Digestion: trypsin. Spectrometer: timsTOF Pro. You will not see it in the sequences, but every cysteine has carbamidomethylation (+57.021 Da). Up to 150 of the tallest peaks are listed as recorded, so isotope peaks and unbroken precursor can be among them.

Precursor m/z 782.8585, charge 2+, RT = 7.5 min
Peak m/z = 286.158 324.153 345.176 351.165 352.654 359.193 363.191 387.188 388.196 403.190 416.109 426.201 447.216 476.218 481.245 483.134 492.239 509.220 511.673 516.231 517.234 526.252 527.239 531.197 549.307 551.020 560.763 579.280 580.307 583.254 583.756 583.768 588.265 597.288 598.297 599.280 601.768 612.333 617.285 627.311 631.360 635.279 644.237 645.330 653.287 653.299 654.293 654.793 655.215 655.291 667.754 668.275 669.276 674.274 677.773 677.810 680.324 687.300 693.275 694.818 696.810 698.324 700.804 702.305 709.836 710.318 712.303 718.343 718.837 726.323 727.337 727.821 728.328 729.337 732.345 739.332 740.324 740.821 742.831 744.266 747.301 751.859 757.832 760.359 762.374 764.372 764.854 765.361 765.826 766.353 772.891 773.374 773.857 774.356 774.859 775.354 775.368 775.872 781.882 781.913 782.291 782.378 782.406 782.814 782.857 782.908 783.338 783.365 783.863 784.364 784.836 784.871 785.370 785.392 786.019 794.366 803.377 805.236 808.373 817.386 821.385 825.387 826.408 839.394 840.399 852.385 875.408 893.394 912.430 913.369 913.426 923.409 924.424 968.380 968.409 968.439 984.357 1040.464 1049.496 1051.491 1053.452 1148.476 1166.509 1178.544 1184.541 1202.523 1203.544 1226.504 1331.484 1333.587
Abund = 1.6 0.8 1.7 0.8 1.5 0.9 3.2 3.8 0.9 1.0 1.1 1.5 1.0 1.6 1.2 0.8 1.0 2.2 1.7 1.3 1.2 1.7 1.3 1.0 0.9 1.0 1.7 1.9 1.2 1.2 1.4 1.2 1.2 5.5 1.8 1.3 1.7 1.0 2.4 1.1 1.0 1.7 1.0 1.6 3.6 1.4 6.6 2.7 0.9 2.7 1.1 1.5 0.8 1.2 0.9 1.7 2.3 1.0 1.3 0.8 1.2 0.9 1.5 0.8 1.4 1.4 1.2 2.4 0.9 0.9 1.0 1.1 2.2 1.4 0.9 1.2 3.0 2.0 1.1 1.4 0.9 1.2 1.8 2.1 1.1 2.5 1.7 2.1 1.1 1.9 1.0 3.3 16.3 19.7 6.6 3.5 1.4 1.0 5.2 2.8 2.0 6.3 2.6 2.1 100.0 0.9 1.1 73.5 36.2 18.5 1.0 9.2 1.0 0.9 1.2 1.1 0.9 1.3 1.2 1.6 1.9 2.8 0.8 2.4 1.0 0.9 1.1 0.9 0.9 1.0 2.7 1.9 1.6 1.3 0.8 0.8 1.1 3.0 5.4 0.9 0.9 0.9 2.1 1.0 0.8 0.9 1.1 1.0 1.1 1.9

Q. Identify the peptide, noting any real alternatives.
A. {"EKEEHSIDAYESK": "near certain"}

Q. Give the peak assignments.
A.
| m/z | ion |
|---|---|
| 363.191 | y3 |
| 526.252 | y4 |
| 597.288 | y5 |
| 712.303 | y6 |
| 825.387 | y7 |
| 912.430 | y8 |
| 1049.496 | y9 |
| 1178.544 | y10 |
| 654.293 | y11^2 |
| 718.343 | y12^2 |
| 387.188 | b3 |
| 516.231 | b4 |
| 653.287 | b5 |
| 740.324 | b6 |
| 968.439 | b8 |
| 1202.523 | b10 |
| 601.768 | b10^2 |
| 345.176 | y3-H2O |
| 509.220 | y4-NH3 |
| 579.280 | y5-H2O |
| 808.373 | y7-NH3 |
| 709.836 | y12-NH3^2 |
| 635.279 | b5-H2O |
| 1184.541 | b10-H2O |
| 700.804 | b12-H2O^2 |
| 359.193 | a3 |
| 773.857 | precursor-H2O^2 |
| 774.356 | precursor-NH3^2 |
| 782.857 | precursor^2 |
| 654.793 | y11^2 M+1 |
| 655.291 | y11^2 M+2 |
| 774.859 | precursor-NH3^2 M+1 |
| 775.354 | precursor-NH3^2 M+2 |
| 783.365 | precursor^2 M+1 |
| 783.863 | precursor^2 M+2 |
| 784.364 | precursor^2 M+3 |

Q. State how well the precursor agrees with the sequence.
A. Referenced to the computed m/z of 782.8599, the error is -1.8 ppm.

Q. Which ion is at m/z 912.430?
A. At m/z 912.430 the ion is y8, which denotes the last 8 residues (SIDAYESK), charge 1+.

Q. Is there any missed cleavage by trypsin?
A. 1, C-terminal to K2.

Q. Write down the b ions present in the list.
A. b3, b4, b5, b6, b8 and b10.